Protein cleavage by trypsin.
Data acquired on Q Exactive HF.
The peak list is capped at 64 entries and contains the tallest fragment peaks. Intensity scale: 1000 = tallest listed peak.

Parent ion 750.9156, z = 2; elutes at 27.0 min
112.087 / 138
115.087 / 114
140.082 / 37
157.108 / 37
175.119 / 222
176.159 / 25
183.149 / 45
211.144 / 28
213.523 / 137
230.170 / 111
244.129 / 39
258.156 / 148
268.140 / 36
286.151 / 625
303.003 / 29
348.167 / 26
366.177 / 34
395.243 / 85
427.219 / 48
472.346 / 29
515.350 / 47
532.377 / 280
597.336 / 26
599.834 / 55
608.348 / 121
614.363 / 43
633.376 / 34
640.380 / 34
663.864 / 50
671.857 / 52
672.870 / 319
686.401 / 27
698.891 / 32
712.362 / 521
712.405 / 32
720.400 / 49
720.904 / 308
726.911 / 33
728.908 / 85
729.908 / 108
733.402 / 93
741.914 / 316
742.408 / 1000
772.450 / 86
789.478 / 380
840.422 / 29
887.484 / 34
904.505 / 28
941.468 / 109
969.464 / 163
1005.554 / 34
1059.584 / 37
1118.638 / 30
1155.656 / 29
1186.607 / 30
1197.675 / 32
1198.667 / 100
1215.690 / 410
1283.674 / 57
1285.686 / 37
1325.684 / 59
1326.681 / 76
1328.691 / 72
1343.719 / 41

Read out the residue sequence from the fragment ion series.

The precursor has m/z 750.9156 and charge 2+, which gives a neutral mass of 1499.817 Da.

y series | from C-terminus | start H2O + H+ (19.018):
y1 175.119: +156.101 = R
y2 532.377: +357.258 = K(+229.16)
y4 789.478: +257.101 = a gap that could be A + W, or E + Q
y5 904.505: +115.027 = D
y6 1005.554: +101.049 = T
y7 1118.638: +113.084 = L/I
y8 1215.690: +97.052 = P
The last y ion falls 285.13 short of MH+, which corresponds to a gap that could be E + R, or V + W

Reading the b ions from the N-terminus, with a proton (1.007) as the start:
b2 286.151: +285.144 = a gap that could be E + R, or V + W
b? 597.336: +311.185 = unidentified residues
b? 712.362: +115.026 = D
b? 840.422: +128.060 = Q
b? 969.464: +129.042 = E
MH+ less water exceeds the last b ion by 513.35, corresponding to a gap that could be K(+229.16) + R

Partial sequence: <285.144>PLTDQEK(+229.16)R. L stands for leucine or isoleucine, which have the same mass.

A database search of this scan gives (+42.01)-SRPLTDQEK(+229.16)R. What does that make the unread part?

285.144 = (+42.01)-SR (calculated 285.144)
Calculated mass 1499.826 Da; observed 1499.817 Da.

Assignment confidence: 99%
Annotated peaks: 112.09 [imm R-NH3], 157.11 [y_1-H2O], 175.12 [y_1], 183.15 [int(PL-CO)], 211.14 [int(PL)], 230.17 [tag ion], 258.16 [a_2], 268.14 [b_2-H2O], 286.15 [b_2], 366.18 [b_3-NH3], 427.22 [int(PLTD)], 515.35 [y_2-NH3], 532.38 [y_2], 597.34 [b_5], 599.83 [y_8-NH3 2+], 608.35 [y_8 2+], 663.86 [b_9 2+], 686.40 [y_9 2+], 712.36 [b_6], 741.91 [precursor-H2O 2+], 742.41 [precursor-NH3 2+], 772.45 [y_4-NH3], 789.48 [y_4], 840.42 [b_7], 887.48 [y_5-NH3], 904.51 [y_5], 941.47 [a_8], 969.46 [b_8], 1005.55 [y_6], 1118.64 [y_7], 1197.68 [y_8-H2O], 1198.67 [y_8-NH3], 1215.69 [y_8]